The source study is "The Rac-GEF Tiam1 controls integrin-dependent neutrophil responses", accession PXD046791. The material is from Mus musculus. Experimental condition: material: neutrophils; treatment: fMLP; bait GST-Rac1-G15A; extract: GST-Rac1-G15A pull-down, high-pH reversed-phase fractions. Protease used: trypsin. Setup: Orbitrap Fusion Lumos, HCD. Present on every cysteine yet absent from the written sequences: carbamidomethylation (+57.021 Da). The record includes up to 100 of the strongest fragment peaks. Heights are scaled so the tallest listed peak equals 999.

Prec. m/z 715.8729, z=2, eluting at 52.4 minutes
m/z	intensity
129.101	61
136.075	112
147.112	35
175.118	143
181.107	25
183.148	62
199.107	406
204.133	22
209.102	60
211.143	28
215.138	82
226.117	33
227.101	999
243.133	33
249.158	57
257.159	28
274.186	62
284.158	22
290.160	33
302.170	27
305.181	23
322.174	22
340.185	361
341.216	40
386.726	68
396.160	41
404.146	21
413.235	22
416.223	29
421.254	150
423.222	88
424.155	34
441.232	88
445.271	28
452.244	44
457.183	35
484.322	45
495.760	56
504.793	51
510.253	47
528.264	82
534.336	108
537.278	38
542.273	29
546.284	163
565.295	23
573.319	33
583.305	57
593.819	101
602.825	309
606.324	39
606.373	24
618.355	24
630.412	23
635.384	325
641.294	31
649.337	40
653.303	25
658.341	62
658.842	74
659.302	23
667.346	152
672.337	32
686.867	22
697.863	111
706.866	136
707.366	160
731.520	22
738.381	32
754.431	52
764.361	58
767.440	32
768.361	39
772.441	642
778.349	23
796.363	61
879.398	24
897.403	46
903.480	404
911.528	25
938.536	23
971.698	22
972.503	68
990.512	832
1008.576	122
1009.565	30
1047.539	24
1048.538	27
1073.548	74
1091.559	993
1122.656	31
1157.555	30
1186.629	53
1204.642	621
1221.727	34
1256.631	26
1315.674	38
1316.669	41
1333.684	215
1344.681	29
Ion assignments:
y1: 175.118
a2: 199.107
LT internal: 215.138
b2: 227.101
EL internal: 243.133
y2-NH3: 257.159
y2: 274.186
LTS-H2O internal: 284.158
LTS internal: 302.170
b3-H2O: 322.174
b3: 340.185
y6^2: 386.726
a4: 413.235
y3: 421.254
b4-H2O: 423.222
b4: 441.232
y7^2: 452.244
TSMH internal: 457.183
y8^2: 495.760
b5-H2O: 510.253
b5: 528.264
y4: 534.336
y9-H2O^2: 537.278
y9^2: 546.284
y10-H2O^2: 593.819
y10^2: 602.825
y5-NH3: 618.355
y5: 635.384
b6-H2O: 641.294
y11-H2O^2: 658.341
y11-H2O^2+i: 658.842
b6: 659.302
y11^2: 667.346
prec-H2O^2: 706.866
prec-NH3^2: 707.366
y6-H2O: 754.431
a7: 768.361
y6: 772.441
b7-H2O: 778.349
b7: 796.363
b8-H2O: 879.398
b8: 897.403
y7: 903.480
y8-H2O: 972.503
y8: 990.512
y9-H2O: 1073.548
y9: 1091.559
b10: 1157.555
y10-H2O: 1186.629
y10: 1204.642
b11: 1256.631
y11-H2O: 1315.674
y11-NH3: 1316.669
y11: 1333.684
Putative peptide: PELTSMHTLFVR
P(correct): 0.99
Modified residues: none
Mass error: -5.3 ppm
Share of listed intensity explained: 83%
Bond coverage: 11 of 11
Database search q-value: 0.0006
Measured neutral mass: 1429.731 Da
Specificity: one end was not made by the enzyme
Order not shown by the fragments: none